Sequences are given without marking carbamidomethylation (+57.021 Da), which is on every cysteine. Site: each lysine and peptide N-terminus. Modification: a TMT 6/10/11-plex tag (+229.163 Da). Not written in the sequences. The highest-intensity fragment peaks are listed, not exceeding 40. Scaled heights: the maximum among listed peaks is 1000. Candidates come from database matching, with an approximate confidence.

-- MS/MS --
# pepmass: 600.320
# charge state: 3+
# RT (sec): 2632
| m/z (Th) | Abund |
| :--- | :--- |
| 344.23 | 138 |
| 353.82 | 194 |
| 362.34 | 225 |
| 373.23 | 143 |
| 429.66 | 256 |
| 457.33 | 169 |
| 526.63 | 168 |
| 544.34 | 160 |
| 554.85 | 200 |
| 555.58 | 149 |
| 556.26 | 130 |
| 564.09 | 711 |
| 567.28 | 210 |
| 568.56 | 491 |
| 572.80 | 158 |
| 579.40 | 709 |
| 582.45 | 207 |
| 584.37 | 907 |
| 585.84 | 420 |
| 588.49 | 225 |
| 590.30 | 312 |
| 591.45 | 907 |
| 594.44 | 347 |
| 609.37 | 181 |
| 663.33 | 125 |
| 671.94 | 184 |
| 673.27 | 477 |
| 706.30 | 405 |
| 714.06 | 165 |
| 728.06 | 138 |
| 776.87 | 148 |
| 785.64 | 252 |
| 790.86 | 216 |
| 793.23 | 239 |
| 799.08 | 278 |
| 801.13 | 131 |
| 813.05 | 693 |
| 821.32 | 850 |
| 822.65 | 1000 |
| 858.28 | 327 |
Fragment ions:
- b1, 344.23
- y6++, 362.34
- y3, 373.23
- b2, 457.33
- b3, 544.34
- y10++, 564.09
- parent-H2O+++, 594.44
- y5-NH3, 609.37
- y12++, 671.94
- b4, 673.27
- b11++, 714.06
- b13++, 813.05
- b6, 858.28
Match: NLSEQGMSPPRPTR
Probability correct: 0.99
Modifications: only the fixed ones
Bonds covered: 8 of 13
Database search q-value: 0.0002
Species: Homo sapiens
Residues the ladder does not order: Q5-G6, M7-S8, P9-R11, P12-T13

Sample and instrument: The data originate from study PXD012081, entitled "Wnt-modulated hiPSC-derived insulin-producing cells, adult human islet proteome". Sampled organism(s): Homo sapiens. Conditions of this sample: run type: fraction series; material: hiPSC-derived pancreatic endocrine cells and adult pancreatic islets (mixed in TMT pool); extract: basic pH reversed-phase peptide fraction. The protease here was trypsin. Measured on Orbitrap Fusion (CID). The fragment scans are low resolution (about ±0.5 m/z).